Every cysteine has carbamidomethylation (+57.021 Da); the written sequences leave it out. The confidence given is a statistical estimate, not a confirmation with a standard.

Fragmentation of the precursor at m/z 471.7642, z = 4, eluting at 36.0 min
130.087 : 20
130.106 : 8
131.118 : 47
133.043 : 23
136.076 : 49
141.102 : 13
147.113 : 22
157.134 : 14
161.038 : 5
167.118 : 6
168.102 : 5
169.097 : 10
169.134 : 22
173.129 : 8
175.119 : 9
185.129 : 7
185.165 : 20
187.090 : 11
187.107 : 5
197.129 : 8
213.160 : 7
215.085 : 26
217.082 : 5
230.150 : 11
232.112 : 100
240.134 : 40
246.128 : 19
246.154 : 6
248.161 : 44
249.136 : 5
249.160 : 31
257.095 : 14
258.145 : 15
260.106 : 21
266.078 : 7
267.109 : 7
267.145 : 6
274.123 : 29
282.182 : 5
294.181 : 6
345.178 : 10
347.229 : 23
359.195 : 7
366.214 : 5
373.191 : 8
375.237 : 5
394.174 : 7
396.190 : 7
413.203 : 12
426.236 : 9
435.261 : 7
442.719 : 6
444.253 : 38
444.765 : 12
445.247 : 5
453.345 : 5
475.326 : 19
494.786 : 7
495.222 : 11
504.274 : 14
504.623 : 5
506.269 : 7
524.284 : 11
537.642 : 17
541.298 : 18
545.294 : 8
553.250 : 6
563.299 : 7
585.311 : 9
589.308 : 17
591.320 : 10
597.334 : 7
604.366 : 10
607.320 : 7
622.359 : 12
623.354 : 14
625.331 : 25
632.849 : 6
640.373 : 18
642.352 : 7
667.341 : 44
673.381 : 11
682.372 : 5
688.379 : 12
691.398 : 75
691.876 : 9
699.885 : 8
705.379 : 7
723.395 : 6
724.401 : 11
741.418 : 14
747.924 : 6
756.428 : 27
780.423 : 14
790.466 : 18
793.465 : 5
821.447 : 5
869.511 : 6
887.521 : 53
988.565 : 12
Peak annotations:
- y1-NH3, 130.087
- Imm-C(cam), 133.043
- y1, 147.113
- y2-H2O, 230.150
- a2, 246.128
- y2, 248.161
- b2, 274.123
- SEK internal, 345.178
- y3, 347.229
- EKT internal, 359.195
- VLH[Oxidation] internal, 366.214
- b3, 373.191
- LH[Oxidation]E internal, 396.190
- PVSE internal, 413.203
- y8-H2O++, 435.261
- y4, 475.326
- y9++, 494.786
- y13+++, 504.623
- LH[Oxidation]EK internal, 524.284
- y14+++, 537.642
- PVSEK internal, 541.298
- y5, 604.366
- y11++, 623.354
- y6-H2O, 673.381
- y6, 691.398
- y12++, 699.885
- y13++, 756.428
- y7, 790.466
- y8-H2O, 869.511
- y8, 887.521
- y9, 988.565
Peptide: LCVLH[Oxidation]EKTPVSEKVTK
Certainty: 75%
Neutral mass: 1883.028 Da

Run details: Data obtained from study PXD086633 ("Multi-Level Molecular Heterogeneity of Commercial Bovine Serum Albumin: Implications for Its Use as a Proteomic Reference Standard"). The sample material stems from Bos taurus. Digestion enzyme: trypsin. Fragmentation: HCD; instrument: Q Exactive.